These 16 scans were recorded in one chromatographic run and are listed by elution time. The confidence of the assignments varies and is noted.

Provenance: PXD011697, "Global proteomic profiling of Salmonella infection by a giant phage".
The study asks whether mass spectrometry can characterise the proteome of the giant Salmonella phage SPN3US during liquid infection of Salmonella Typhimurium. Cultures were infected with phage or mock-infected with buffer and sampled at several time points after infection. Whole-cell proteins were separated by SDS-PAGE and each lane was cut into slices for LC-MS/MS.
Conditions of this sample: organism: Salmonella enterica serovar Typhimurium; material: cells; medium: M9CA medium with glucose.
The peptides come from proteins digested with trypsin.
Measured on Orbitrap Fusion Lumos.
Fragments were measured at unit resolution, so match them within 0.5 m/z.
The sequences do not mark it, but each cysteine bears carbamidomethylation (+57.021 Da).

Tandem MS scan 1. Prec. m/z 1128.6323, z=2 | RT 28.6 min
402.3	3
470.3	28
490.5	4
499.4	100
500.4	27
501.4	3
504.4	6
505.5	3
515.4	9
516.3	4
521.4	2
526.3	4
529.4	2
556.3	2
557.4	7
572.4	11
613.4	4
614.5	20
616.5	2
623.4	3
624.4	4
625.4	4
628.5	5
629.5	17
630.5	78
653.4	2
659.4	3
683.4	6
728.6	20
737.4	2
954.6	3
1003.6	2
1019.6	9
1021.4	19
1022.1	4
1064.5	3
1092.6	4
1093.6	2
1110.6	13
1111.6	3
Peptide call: none found

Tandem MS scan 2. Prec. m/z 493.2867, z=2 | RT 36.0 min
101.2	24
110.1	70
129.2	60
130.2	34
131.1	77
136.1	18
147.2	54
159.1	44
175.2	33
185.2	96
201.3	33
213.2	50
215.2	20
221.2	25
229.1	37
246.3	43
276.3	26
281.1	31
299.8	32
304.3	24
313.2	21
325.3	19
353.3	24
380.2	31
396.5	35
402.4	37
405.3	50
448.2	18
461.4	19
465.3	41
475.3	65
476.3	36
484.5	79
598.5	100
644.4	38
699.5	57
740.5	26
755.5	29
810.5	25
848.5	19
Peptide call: SAQTPVGVVK (confidence 95%)
Explained peaks: 129.2 is y1-18, 131.1 is a2, 147.2 is y1, 159.1 is b2, 246.3 is y2, 299.8 is y6^2, 402.4 is y4, 484.5 is precursor-18^2, 598.5 is y6, 699.5 is y7, 740.5 is b8, 810.5 is y8-17

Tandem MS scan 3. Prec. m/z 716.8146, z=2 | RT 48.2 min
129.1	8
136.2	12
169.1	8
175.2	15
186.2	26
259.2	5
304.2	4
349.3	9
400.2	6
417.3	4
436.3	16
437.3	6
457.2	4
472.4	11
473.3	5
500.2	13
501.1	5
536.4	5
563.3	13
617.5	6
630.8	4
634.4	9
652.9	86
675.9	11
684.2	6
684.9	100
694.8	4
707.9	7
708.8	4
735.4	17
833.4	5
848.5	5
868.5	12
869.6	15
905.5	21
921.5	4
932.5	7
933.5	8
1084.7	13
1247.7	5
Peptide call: no confident match

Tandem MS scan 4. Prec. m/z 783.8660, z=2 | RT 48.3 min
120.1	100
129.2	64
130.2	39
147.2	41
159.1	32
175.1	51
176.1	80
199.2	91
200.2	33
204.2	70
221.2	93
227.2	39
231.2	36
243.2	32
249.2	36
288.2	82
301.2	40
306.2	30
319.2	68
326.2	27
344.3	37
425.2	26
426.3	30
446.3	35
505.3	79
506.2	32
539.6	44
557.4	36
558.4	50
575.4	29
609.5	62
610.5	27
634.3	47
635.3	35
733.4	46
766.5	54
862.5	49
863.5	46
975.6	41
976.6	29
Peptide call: unidentified

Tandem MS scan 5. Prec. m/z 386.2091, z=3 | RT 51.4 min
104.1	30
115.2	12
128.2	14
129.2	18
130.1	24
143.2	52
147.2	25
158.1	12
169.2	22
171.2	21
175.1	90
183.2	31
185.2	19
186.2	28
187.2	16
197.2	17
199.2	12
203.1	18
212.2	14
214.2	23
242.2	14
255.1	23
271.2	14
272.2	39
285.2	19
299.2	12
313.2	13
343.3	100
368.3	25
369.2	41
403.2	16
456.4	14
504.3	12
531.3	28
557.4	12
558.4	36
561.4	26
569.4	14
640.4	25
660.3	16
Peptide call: no confident match

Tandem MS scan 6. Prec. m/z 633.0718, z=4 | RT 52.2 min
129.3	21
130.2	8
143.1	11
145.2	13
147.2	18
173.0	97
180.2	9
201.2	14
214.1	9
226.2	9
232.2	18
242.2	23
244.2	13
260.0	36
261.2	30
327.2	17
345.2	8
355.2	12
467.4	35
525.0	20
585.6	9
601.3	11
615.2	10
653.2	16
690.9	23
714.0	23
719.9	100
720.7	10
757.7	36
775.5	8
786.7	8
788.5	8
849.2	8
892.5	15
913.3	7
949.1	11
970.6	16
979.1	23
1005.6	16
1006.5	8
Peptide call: unknown

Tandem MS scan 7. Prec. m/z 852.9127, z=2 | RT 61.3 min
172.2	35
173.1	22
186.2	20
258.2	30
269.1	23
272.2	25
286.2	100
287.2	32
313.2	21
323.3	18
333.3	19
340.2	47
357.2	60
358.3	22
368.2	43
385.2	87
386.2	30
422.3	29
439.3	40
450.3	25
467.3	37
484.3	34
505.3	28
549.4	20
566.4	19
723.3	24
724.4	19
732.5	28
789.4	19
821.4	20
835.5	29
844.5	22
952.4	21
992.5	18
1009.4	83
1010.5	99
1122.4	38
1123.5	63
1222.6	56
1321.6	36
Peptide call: unidentified

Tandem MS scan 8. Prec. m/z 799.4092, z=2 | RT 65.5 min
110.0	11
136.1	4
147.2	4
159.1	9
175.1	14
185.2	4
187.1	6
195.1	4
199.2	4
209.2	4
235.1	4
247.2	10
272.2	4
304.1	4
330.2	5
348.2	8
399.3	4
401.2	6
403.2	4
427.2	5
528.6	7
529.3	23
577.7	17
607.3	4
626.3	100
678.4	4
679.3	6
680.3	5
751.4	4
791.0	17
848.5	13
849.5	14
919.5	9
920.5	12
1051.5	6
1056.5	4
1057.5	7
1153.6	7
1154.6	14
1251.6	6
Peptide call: unassigned

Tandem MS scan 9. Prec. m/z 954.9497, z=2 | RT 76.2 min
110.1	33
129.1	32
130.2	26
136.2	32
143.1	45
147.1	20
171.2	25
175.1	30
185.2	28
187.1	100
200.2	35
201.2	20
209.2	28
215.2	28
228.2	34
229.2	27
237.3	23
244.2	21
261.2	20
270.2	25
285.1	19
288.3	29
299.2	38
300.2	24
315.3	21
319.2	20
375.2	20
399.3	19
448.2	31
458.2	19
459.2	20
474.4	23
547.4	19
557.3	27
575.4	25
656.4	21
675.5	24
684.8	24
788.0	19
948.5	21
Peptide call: unidentified

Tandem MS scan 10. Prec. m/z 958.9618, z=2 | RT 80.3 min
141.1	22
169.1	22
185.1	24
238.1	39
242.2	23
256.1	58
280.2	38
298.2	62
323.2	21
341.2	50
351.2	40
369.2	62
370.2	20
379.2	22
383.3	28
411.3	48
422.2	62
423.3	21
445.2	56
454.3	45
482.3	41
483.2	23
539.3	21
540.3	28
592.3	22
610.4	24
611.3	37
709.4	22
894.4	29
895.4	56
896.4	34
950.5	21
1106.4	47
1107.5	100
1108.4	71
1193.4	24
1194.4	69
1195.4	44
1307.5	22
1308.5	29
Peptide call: APSLLQLSPDWATNSCR isolated at M+1 (confidence 90%)
Explained peaks: 141.1 is a2, 169.1 is b2, 238.1 is b3-18, 256.1 is b3, 341.2 is a4, 351.2 is b4-18, 369.2 is b4, 370.2 is b4 iso1, 422.2 is y3, 423.3 is y3 iso1, 454.3 is a5, 482.3 is b5, 592.3 is b6-18, 610.4 is b6, 894.4 is y7, 950.5 is precursor-17^2, 1106.4 is y9, 1193.4 is y10

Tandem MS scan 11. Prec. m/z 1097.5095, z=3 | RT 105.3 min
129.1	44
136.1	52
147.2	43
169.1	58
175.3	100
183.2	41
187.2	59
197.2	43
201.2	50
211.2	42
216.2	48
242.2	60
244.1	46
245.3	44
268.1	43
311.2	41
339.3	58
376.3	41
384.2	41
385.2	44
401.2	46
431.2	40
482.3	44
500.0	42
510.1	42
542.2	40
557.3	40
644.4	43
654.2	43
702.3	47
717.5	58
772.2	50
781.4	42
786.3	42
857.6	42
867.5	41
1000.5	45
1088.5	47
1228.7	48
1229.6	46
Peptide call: unassigned

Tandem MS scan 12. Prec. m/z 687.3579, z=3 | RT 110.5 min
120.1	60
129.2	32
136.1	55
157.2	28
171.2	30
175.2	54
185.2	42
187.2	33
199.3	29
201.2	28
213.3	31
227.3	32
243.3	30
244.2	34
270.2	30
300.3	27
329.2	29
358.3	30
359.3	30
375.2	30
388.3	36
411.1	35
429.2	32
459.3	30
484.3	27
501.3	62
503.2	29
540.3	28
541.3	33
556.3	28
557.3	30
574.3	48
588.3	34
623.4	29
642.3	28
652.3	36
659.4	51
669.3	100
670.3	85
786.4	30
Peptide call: unknown

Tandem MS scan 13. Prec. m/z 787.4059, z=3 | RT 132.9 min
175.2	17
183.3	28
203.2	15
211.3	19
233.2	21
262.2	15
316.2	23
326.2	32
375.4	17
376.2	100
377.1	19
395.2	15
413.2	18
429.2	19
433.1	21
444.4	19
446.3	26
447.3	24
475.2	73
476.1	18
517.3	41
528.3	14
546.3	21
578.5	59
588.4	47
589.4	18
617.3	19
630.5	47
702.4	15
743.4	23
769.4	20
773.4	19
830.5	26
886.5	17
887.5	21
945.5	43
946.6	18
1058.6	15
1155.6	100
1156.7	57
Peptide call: not identified

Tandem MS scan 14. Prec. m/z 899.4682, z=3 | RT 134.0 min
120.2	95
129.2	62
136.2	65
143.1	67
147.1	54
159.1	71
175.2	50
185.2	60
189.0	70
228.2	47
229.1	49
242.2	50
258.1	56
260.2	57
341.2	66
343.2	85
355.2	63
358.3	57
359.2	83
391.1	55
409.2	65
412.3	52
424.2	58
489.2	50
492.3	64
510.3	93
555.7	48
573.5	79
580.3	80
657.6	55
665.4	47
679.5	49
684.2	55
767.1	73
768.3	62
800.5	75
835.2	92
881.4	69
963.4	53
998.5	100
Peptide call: no confident match

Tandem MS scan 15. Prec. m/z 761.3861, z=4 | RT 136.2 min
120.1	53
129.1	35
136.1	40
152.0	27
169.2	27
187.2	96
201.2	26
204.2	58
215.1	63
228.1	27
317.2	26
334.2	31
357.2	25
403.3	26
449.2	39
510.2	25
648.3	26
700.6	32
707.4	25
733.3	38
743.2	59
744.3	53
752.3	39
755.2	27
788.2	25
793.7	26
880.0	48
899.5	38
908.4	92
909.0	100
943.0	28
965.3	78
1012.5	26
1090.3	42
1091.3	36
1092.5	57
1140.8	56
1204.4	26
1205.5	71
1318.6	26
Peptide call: not identified

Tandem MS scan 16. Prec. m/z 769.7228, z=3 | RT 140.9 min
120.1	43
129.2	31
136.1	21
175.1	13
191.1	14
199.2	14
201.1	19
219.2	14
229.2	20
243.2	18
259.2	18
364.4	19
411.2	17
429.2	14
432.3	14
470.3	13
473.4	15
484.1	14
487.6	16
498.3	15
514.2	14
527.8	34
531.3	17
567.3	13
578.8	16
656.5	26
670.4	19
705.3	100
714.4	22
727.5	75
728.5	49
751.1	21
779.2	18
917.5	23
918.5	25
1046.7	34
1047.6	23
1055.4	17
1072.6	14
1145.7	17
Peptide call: unknown